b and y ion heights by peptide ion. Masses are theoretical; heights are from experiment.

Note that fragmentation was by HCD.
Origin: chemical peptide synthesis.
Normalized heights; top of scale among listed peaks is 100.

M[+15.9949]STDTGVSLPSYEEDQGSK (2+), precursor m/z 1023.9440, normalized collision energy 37
147.113	7 "y1"
234.145	7 "y2"
235.075	51 "b2"
291.166	21 "y3"
336.122	8 "b3"
419.225	44 "y4"
451.149	17 "b4"
534.252	31 "y5"
663.294	33 "y6"
792.337	20 "y7"
955.400	14 "y8"
1042.432	18 "y9"
1139.485	100 "y10"
1252.569	6 "y11"
1339.601	16 "y12"
1495.691	7 "y14"

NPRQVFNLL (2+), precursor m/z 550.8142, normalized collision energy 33
132.102	10 "y1"
245.186	14 "y2"
248.635	2 "b4(2+)"
298.169	8 "b5(2+)"
368.204	5 "b3"
371.703	11 "b6(2+)"
428.725	13 "b7(2+)"
485.267	10 "b8(2+)"
496.263	12 "b4"
595.331	42 "b5"
742.399	46 "b6"
856.442	100 "b7"
969.526	13 "b8"

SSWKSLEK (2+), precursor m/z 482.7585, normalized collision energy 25
147.113	54 "y1"
175.071	33 "b2"
276.155	10 "y2"
361.151	6 "b3"
389.239	4 "y3"
395.727	100 "y6(2+)"
439.243	61 "y7(2+)"
476.271	54 "y4"
489.246	5 "b4"
576.278	5 "b5"
604.366	53 "y5"
689.362	10 "b6"
790.446	53 "y6"
818.404	34 "b7"
877.478	4 "y7"

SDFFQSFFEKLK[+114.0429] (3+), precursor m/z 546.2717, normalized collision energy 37
131.081	22 "y1(2+)"
203.066	98 "b2"
261.156	84 "y1"
350.135	89 "b3"
374.240	95 "y2"
389.727	4 "y5(2+)"
463.261	3 "y6(2+)"
497.203	18 "b4"
502.335	100 "y3"
625.262	8 "b5"
631.377	79 "y4"
712.294	8 "b6"
778.446	95 "y5"
925.514	29 "y6"
1012.546	38 "y7"
1140.605	3 "y8"

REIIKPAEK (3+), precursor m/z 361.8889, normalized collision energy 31
147.113	27 "y1"
222.626	40 "y4(2+)"
276.155	20 "y2"
286.151	26 "b2"
286.674	3 "y5(2+)"
320.711	3 "b5(2+)"
347.193	31 "y3"
369.237	4 "b6(2+)"
399.235	68 "b3"
404.756	7 "b7(2+)"
444.245	100 "y4"
469.277	4 "b8(2+)"
512.319	67 "b4"
572.340	13 "y5"
640.414	33 "b5"

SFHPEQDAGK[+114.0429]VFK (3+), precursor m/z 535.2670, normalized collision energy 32
147.113	48 "y1"
197.128	1 "y3(2+)"
235.113	9 "b4(2+)"
294.181	42 "y2"
299.635	5 "b5(2+)"
318.197	10 "y4(2+)"
346.708	6 "y5(2+)"
363.664	11 "b6(2+)"
372.167	76 "b3"
382.227	6 "y6(2+)"
393.250	29 "y3"
421.177	19 "b7(2+)"
469.219	2 "b4"
598.262	36 "b5"
606.276	5 "b10(2+)"
616.817	31 "y10(2+)"
635.388	29 "y4"
685.347	8 "y11(2+)"
692.409	100 "y5"
726.321	17 "b6"
729.344	12 "b12(2+)"
763.446	30 "y6"
841.348	56 "b7"
878.473	25 "y7"
912.385	5 "b8"
969.406	7 "b9"
1006.532	4 "y8"
1135.574	2 "y9"
1232.627	3 "y10"

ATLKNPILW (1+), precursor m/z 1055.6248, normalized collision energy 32
173.092	3 "b2"
205.097	3 "y1"
318.181	19 "y2"
414.271	16 "b4"
528.318	100 "y4"
625.367	10 "b6"
642.361	3 "y5"
738.451	16 "b7"
770.456	4 "y6"
851.535	21 "b8"

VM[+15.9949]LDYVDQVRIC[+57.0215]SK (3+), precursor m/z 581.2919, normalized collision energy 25
247.111	21 "b2"
360.195	3 "b3"
445.747	4 "y7(2+)"
475.222	1 "b4"
503.261	3 "y8(2+)"
552.795	5 "y9(2+)"
634.327	14 "y10(2+)"
691.840	30 "y11(2+)"
748.382	100 "y12(2+)"
821.900	17 "y13(2+)"
890.488	1 "y7"
1005.515	2 "y8"

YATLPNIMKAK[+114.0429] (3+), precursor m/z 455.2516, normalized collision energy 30
235.108	66 "b2"
261.156	26 "y1"
332.193	29 "y2"
336.155	35 "b3"
449.239	17 "b4"
458.258	100 "y7(2+)"
460.288	40 "y3"
514.800	8 "y8(2+)"
546.292	7 "b5"
591.328	72 "y4"
660.335	10 "b6"
704.412	42 "y5"
818.455	29 "y6"
915.508	45 "y7"

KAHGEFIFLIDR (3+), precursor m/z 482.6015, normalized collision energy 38
175.119	78 "y1"
200.139	3 "b2"
258.661	1 "y4(2+)"
262.135	5 "b5(2+)"
290.146	21 "y2"
335.669	14 "b6(2+)"
337.198	7 "b3"
392.211	5 "b7(2+)"
394.220	3 "b4"
403.230	86 "y3"
516.314	92 "y4"
523.262	17 "b5"
636.343	2 "b11(2+)"
663.382	100 "y5"
670.331	44 "b6"
776.466	6 "y6"
783.415	15 "b7"
923.535	1 "y7"
930.483	5 "b8"

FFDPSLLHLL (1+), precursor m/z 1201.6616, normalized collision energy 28
382.245	67 "y3"
410.171	4 "b3"
495.329	19 "y4"
594.256	3 "b5"
608.413	7 "y5"
707.340	18 "b6"
792.498	100 "y7"
820.424	41 "b7"
907.525	8 "y8"
957.483	84 "b8"
1070.567	73 "b9"

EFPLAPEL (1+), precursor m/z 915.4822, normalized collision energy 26
277.118	6 "b2"
358.197	100 "y3"
374.171	7 "b3"
429.234	21 "y4"
487.255	13 "b4"
558.292	72 "b5"
639.371	61 "y6"
655.345	2 "b6"

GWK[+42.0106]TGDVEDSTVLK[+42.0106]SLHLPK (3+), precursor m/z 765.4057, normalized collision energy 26
147.113	2 "y1"
244.108	25 "b2"
244.166	27 "y2"
357.250	7 "y3"
414.214	36 "b3"
494.309	6 "y4"
515.261	8 "b4"
632.885	4 "y11(2+)"
690.398	2 "y12(2+)"
694.425	10 "y6"
754.920	8 "y13(2+)"
804.454	8 "y14(2+)"
861.967	6 "y15(2+)"
864.530	11 "y7"
890.478	52 "y16(2+)"
941.002	100 "y17(2+)"
977.614	14 "y8"
1026.055	44 "y18(2+)"
1076.683	5 "y9"
1177.730	3 "y10"
1264.762	5 "y11"
1379.789	6 "y12"
1508.832	2 "y13"

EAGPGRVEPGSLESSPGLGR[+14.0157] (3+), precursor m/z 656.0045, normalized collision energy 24
201.087	4 "b2"
246.156	5 "y2"
257.161	30 "y5(2+)"
300.677	5 "y6(2+)"
344.193	3 "y7(2+)"
398.701	3 "b8(2+)"
408.714	4 "y8(2+)"
416.262	7 "y4"
447.227	2 "b9(2+)"
465.256	8 "y9(2+)"
508.772	2 "y10(2+)"
513.314	100 "y5"
519.254	17 "b11(2+)"
568.284	1 "b6"
575.796	32 "b12(2+)"
585.809	41 "y12(2+)"
600.346	34 "y6"
640.318	59 "b13(2+)"
650.331	17 "y13(2+)"
667.352	4 "b7"
683.833	17 "b14(2+)"
687.378	82 "y7"
727.350	15 "b15(2+)"
796.395	32 "b8"
816.421	50 "y8"
854.952	8 "y17(2+)"
883.463	20 "y18(2+)"
929.505	7 "y9"
950.469	4 "b10"
1016.537	1 "y10"
1037.501	15 "b11"
1073.559	2 "y11"
1150.585	10 "b12"
1170.611	3 "y12"
1279.628	4 "b13"
1453.692	3 "b15"